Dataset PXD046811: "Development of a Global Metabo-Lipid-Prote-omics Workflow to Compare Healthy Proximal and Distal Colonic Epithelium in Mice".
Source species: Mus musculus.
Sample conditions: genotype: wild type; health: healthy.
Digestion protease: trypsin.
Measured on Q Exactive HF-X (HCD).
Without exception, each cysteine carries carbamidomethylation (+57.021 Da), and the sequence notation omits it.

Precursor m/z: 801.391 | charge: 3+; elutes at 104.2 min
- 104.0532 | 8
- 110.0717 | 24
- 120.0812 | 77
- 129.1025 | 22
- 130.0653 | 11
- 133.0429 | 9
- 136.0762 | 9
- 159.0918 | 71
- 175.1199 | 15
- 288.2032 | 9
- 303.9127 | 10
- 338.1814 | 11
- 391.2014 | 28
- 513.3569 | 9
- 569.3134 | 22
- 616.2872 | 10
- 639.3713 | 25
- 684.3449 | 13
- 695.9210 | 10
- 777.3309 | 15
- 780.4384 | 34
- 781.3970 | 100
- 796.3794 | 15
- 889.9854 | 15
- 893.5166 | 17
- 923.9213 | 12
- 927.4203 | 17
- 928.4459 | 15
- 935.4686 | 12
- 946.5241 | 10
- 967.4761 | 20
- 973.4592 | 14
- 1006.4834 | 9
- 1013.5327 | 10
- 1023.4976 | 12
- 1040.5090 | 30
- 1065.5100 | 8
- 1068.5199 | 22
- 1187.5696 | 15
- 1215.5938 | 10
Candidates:
#1 TVHLDETMLFFTWPDGHVTR 0.99
Formula: C110H160N28O31S | Calculated mass: 2401.1525 Da | Share of listed intensity explained: 62% | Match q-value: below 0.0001 | Protein match: Trimethyllysine dioxygenase, mitochondrial (Tmlhe, Q91ZE0) | Precursor neutral mass: 2401.151 Da
Peak annotations:
| m/z | ion |
|---|---|
| 104.0532 | immonium M |
| 110.0717 | immonium H |
| 120.0812 | immonium F |
| 159.0918 | immonium W |
| 175.1199 | y1 |
| 338.1814 | b3 |
| 391.2014 | y7^2 |
| 569.3134 | y5 |
| 684.3449 | y6 |
| 781.3970 | y7 |
| 796.3794 | b7 |
| 927.4203 | b8 |
| 967.4761 | y8 |
| 1040.5090 | b9 |
| 1068.5199 | y9 |
| 1187.5696 | b10 |
| 1215.5938 | y10 |